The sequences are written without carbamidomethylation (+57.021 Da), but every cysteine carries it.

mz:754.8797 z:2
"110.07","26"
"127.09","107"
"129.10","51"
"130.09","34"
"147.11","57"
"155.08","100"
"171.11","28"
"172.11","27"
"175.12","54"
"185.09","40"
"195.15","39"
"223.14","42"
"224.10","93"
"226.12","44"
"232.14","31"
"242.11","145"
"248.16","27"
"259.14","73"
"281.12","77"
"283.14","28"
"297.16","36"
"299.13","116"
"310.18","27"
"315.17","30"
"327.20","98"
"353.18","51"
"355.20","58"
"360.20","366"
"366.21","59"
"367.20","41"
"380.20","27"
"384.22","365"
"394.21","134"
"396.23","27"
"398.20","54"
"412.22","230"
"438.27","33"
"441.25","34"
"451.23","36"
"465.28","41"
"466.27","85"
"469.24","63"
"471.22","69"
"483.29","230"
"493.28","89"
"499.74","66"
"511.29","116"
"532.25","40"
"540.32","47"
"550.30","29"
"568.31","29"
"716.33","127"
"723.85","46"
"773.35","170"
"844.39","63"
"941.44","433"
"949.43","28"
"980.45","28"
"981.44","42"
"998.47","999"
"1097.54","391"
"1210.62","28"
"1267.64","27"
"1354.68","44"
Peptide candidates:
* GPSGLVGPAGP(ox)AGDQGR | likely, 75%
Ions assigned: 998.47 = y11; 941.44 = y10; 1097.54 = y12; 360.20 = y3; 384.22 = a5; 412.22 = b5; 483.29 = a6; 773.35 = y8; 242.11 = b3; 394.21 = b5-H2O; 716.33 = y7; 511.29 = b6; 299.13 = b4; 127.09 = a2; 155.08 = b2; 327.20 = int GLVG; 224.10 = b3-H2O; 493.28 = b6-H2O; 281.12 = b4-H2O; 471.22 = y10(2+); 499.74 = y11(2+); 844.39 = y9; 355.20 = int PSGL; 175.12 = y1; 540.32 = a7; 226.12 = int GPA; 1354.68 = y15; 981.44 = y11-NH3; 532.25 = y5; 185.09 = int PS; 232.14 = y2; 568.31 = b7; 550.30 = b7-H2O; 283.14 = int GPAG; 1210.62 = y13; 171.11 = int GL; 980.45 = y11-H2O; 1267.64 = y14

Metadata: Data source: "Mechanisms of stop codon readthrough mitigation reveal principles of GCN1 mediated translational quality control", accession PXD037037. The study's record names Caenorhabditis elegans and Homo sapiens. Proteins were proteolysed with trypsin. These are HCD spectra acquired on Q Exactive HF.